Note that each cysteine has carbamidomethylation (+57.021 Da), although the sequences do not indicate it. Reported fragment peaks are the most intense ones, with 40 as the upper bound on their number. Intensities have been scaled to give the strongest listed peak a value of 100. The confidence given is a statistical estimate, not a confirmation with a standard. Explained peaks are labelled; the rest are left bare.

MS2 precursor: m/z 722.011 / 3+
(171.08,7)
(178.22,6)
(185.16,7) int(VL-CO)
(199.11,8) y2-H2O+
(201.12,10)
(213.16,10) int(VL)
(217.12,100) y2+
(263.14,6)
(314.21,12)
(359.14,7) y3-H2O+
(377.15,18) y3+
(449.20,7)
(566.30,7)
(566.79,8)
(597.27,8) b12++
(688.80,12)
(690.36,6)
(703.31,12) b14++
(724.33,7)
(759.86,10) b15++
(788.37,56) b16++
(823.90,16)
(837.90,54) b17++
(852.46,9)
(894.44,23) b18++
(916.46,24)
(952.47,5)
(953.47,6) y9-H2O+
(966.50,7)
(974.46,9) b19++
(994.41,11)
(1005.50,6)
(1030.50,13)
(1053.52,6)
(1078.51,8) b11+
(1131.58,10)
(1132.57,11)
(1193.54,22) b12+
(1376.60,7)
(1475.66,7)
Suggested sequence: KAPDAGGCLHADPDLGVLCPT
Conf.: very likely
Other candidates: none in contention
Modified residues: only the fixed ones | Theoretical neutral mass: 2163.0089 Da | Backbone bonds with an ion: 8 of 20 | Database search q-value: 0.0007 | Protein: Fibrinogen beta chain (FGB, P02675) | Protein's organism: Homo sapiens | Termini: one end was not made by the enzyme | Residues the ladder does not order: K1-A11, P13-D14, P20-T21

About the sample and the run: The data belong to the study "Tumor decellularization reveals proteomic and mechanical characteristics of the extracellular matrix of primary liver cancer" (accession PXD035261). organism=Homo sapiens. Protease used: trypsin. Instrument and fragmentation method: Orbitrap Fusion Lumos, HCD.